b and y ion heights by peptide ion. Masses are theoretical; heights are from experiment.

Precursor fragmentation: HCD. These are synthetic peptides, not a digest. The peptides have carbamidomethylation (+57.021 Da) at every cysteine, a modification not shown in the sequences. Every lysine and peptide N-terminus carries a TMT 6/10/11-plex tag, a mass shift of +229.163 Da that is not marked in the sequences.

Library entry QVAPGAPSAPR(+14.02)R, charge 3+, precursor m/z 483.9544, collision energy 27
-----
349.209 ... 100 y6++
753.446 ... 66 b6
528.334 ... 54 b3
682.409 ... 39 b5
461.764 ... 25 y9++
697.410 ... 24 y6
442.288 ... 23 y3
457.297 ... 23 b2
638.372 ... 21 b11++
546.817 ... 19 y11++
175.119 ... 17 y1
221.648 ... 15 y3++
358.229 ... 15 b1
497.283 ... 13 y10++
600.358 ... 10 y5
384.727 ... 8 y7++
257.166 ... 6 y4++
513.326 ... 6 y4
922.522 ... 3 y9
-----

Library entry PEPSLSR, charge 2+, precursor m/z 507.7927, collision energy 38
-----
559.320 ... 100 y5
175.119 ... 92 y1
456.266 ... 85 b2
640.350 ... 49 b4
753.434 ... 32 b5
375.235 ... 7 y3
688.362 ... 7 y6
262.151 ... 6 y2
280.164 ... 4 y5++
462.267 ... 4 y4
-----

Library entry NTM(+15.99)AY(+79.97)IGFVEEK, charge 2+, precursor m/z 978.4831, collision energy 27
-----
376.276 ... 100 y1
505.318 ... 64 y2
344.213 ... 58 b1
634.361 ... 54 y3
445.261 ... 45 b2
592.296 ... 33 b3
1050.603 ... 33 y7
733.429 ... 28 y4
1019.447 ... 23 b6
1223.537 ... 22 b8
1580.691 ... 19 b11
663.333 ... 18 b4
1293.633 ... 18 y8
1322.605 ... 14 b9
880.498 ... 13 y5
1451.648 ... 12 b10
1612.753 ... 12 y11
1076.469 ... 11 b7
1511.705 ... 11 y10
-----

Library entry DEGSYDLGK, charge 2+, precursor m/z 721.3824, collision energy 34
-----
896.383 ... 100 b6
546.381 ... 94 y3
345.197 ... 49 b1
433.297 ... 43 y2
474.240 ... 32 b2
376.276 ... 29 y1
618.293 ... 26 b4
661.408 ... 21 y4
968.525 ... 21 y7
1009.468 ... 17 b7
1097.568 ... 16 y8
531.261 ... 11 b3
781.357 ... 11 b5
824.472 ... 7 y5
1066.489 ... 7 b8
-----

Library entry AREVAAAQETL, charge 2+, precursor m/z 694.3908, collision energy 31
-----
578.320 ... 100 b9++
628.843 ... 60 b10++
513.798 ... 44 b8++
233.150 ... 23 y2
898.531 ... 11 b7
1026.589 ... 11 b8
449.769 ... 10 b7++
1155.632 ... 9 b9
827.494 ... 8 b6
132.102 ... 7 y1
414.250 ... 7 b6++
756.457 ... 5 b5
362.192 ... 3 y3
378.732 ... 3 b5++
586.351 ... 3 b3
457.308 ... 2 b2
490.251 ... 2 y4
301.207 ... 1 b1
-----

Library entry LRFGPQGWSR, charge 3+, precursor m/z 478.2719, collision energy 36
-----
505.252 ... 100 y4
175.119 ... 80 y1
493.293 ... 55 b7++
250.181 ... 42 b2++
633.310 ... 40 y5
629.848 ... 38 b9++
730.363 ... 32 y6
365.685 ... 29 y6++
586.332 ... 29 b8++
787.385 ... 29 y7
464.782 ... 26 b6++
934.453 ... 22 y8
262.151 ... 20 y2
343.254 ... 19 b1
448.230 ... 16 y3
352.226 ... 15 b4++
985.578 ... 11 b7
400.753 ... 9 b5++
545.781 ... 8 y9++
323.716 ... 3 b3++
394.196 ... 3 y7++
499.355 ... 3 b2
703.445 ... 2 b4
800.498 ... 2 b5
224.619 ... 1 y3++
467.730 ... 1 y8++
928.557 ... 1 b6
-----

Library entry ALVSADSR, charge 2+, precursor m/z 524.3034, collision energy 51
-----
262.151 ... 100 y2
175.119 ... 56 y1
301.207 ... 55 b1
414.291 ... 38 b2
513.360 ... 16 b3
600.392 ... 10 b4
377.178 ... 2 y3
535.247 ... 2 y5
747.400 ... 2 y7
786.456 ... 2 b6
-----